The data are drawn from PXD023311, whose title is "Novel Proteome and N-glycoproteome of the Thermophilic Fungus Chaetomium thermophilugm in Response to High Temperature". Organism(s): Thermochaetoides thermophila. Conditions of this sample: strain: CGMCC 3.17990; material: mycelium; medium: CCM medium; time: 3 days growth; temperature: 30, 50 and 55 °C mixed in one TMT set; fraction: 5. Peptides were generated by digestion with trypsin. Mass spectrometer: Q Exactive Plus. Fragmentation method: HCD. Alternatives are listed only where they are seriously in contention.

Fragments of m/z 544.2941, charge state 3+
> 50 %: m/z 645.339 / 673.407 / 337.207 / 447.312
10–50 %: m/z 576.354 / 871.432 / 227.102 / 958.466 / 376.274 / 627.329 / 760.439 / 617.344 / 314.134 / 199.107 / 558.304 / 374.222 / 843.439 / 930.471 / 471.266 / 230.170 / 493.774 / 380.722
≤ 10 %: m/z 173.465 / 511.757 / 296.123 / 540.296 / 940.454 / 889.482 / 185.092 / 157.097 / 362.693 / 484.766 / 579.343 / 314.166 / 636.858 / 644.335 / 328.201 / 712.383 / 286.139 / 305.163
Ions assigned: 645.339: b5, 673.407: y4, 337.207: y4^2+, 447.312: y2, 576.354: y3, 871.432: b7, 227.102: internal PE, 958.466: b8, 376.274: y1, 627.329: b5-H2O, 760.439: y5, 617.344: a5, 314.134: internal SPE, 199.107: internal PE-CO, 558.304: b4, 374.222: b2, 843.439: a7, 930.471: a8, 230.170: cleaved tag, 493.774: y7^2+, 380.722: y5^2+, 296.123: internal SPE-H2O, 540.296: b4-H2O, 940.454: b8-H2O, 889.482: y6, 185.092: internal SP, 157.097: internal SP-CO, 484.766: y7-H2O^2+, 328.201: y4-H2O^2+
Peptide call: (+229.16)-GSPSSPESPEAK(+229.16), 99%
Modifications: a TMT 6/10/11-plex tag on the N-terminus and a TMT 6/10/11-plex tag on K12 | Molecular formula: C64[13C]8H117N15[15N]2O25 | Calculated mass: 1629.8616 Da | Precursor mass error: -0.7 ppm | Intensity explained: 92% | Backbone bonds with an ion: 9 of 11 | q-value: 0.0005 | From protein: NADPH:adrenodoxin oxidoreductase, mitochondrial (CTHT_0034180, G0S649) | Taxon: Chaetomium thermophilum | Measured neutral mass: 1629.860 Da